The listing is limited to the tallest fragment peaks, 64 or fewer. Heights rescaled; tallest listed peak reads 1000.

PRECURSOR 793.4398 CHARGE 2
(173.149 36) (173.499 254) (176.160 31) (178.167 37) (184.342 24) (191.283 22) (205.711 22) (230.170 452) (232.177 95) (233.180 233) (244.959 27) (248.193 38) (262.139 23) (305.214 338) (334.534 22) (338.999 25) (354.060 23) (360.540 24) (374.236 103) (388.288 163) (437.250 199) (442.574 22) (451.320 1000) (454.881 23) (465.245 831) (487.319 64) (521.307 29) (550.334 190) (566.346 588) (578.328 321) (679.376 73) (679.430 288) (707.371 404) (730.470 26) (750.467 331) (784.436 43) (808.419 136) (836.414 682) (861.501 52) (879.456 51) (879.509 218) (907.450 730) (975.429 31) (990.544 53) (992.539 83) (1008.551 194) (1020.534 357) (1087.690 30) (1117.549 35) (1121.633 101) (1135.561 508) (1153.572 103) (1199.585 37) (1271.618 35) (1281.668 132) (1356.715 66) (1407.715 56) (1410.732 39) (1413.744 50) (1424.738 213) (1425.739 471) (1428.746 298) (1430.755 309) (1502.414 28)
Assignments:
mz,ion
451.320,y1 +K(tmtpro)
566.346,y2 +D
679.430,y3 +I
750.467,y4 +A
879.509,y5 +E
1008.551,y6 +E
1121.633,y7 +I
465.245,b1 +(tmtpro)-C(cam)
578.328,b2 +I
707.371,b3 +E
836.414,b4 +E
907.450,b5 +A
1020.534,b6 +I
1135.561,b7 +D
861.501,y5-H2O
990.544,y6-H2O
1117.549,b7-H2O
437.250,a1
550.334,a2
679.376,a3
808.419,a4
879.456,a5
992.539,a6
784.436,prec-H2O++
305.214,whole tag
Top hit: (tmtpro)-C(cam)IEEAIDK(tmtpro) (prob. 99%)
Molecular formula: C56[13C]14H118N12[15N]4O22S
Calculated mass: 1584.8678 Da
Matched intensity: 68%
Cleavages seen: 7 of 7
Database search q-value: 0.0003
Source protein: Glutamine synthetase (Glul, P09606)
Protein positions: 269-276
Species: Rattus norvegicus
Measured neutral mass: 1584.865 Da

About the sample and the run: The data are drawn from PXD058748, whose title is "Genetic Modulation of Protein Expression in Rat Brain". Species of origin: Rattus norvegicus. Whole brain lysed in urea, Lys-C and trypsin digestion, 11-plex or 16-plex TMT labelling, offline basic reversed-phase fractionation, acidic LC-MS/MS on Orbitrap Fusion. Recorded for this sample: material: whole brain. Proteins were cut into peptides with trypsin. Precursors were fragmented using HCD; instrument: Orbitrap Fusion.